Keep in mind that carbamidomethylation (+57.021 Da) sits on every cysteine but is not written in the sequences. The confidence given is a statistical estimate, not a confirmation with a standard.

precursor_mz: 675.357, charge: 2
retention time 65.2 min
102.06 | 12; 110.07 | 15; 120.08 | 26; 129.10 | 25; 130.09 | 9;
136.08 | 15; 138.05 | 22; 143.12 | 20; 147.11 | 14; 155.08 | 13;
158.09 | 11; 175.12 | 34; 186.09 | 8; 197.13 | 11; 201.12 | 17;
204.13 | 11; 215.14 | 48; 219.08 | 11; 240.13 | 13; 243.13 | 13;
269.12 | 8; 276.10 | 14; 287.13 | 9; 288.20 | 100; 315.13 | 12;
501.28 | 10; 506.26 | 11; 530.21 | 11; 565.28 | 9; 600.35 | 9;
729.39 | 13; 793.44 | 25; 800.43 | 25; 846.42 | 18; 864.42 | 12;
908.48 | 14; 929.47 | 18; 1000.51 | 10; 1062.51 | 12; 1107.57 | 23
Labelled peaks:
| m/z | ion |
|---|---|
| 175.12 | y1 +R |
| 288.20 | y2 +L |
| 846.42 | b7 |
| 1062.51 | b9 +SE |
| 158.09 | y1-NH3 |
| 276.10 | internal GMS |
| 102.06 | immonium E |
Best candidate: MKERLGMSELR (confidence 90%)
Modified residues: none
Molecular formula: C55H100N18O17S2
Monoisotopic mass: 1348.6955 Da
Explained intensity: 28%
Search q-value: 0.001

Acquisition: Sample: Schistosoma mansoni. Recorded for this sample: material: male head; time: adult, 45 days after mouse infection; sex: male. Proteolytic enzyme: trypsin.